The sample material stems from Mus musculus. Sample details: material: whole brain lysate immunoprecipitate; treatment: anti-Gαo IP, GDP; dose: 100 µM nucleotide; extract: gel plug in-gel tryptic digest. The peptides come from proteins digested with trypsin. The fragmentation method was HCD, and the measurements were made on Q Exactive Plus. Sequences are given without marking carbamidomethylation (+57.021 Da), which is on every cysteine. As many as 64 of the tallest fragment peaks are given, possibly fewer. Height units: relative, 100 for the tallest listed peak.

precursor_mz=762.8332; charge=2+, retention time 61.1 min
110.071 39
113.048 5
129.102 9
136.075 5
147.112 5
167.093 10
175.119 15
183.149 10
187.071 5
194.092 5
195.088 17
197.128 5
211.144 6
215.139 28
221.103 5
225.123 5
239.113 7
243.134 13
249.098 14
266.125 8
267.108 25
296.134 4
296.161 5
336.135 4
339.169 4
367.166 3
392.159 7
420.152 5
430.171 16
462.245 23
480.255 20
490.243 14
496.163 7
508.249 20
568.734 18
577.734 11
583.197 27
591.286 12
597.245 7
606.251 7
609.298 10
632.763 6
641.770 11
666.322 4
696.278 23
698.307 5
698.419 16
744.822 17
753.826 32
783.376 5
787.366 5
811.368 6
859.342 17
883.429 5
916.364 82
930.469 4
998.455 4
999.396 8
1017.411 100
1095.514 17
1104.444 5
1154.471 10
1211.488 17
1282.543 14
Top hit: unknown
Observed mass: 1523.652 Da